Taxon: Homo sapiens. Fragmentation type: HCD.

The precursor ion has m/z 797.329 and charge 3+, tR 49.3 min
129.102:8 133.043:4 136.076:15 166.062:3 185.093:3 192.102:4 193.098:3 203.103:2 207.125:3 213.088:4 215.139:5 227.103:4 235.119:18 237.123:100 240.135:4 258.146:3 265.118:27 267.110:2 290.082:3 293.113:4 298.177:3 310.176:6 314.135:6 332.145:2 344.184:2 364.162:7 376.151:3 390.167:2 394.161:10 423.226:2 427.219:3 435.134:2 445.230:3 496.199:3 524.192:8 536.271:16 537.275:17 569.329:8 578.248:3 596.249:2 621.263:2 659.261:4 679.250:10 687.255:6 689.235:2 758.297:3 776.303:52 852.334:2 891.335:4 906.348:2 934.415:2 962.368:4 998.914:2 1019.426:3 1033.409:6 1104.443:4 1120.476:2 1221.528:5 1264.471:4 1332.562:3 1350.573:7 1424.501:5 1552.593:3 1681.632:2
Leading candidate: TYETTLEKC(cam)C(cam)AAADPHEC(cam)YA
Conf.: 99%
Chemical formula: C99H148N26O37S3; Matched intensity: 74%; Backbone bonds with an ion: 12 of 19; Source protein: Albumin (ALB, P02768); Location: 376-395; Protein's organism: Homo sapiens; Neutral mass: 2388.965 Da; Stretches of unproven order: T1-Y2, T4-L6, H16-A20
Peaks accounted for:
| m/z | ion |
|---|---|
| 133.043 | imm(C(cam)) |
| 136.076 | imm(Y) |
| 185.093 | internal DP-CO |
| 203.103 | internal TT |
| 207.125 | internal PH-CO |
| 213.088 | internal DP |
| 215.139 | internal TL |
| 235.119 | internal PH |
| 237.123 | a2 |
| 240.135 | internal EK-H2O |
| 258.146 | internal EK |
| 265.118 | b2 |
| 267.110 | internal HE |
| 290.082 | internal EC(cam) |
| 293.113 | internal YE |
| 314.135 | internal ETT-H2O |
| 332.145 | internal ETT |
| 344.184 | internal TLE |
| 364.162 | internal PHE |
| 376.151 | b3-H2O |
| 394.161 | b3 |
| 445.230 | internal ETTL |
| 524.192 | internal PHEC(cam) |
| 578.248 | b5-H2O |
| 679.250 | y5 |
| 687.255 | internal PHEC(cam)Y |
| 758.297 | y6-H2O |
| 776.303 | y6 |
| 891.335 | y7 |
| 962.368 | y8 |
| 998.914 | y17++ |
| 1033.409 | y9 |
| 1104.443 | y10 |
| 1264.471 | y11 |
| 1424.501 | y12 |
| 1552.593 | y13 |
| 1681.632 | y14 |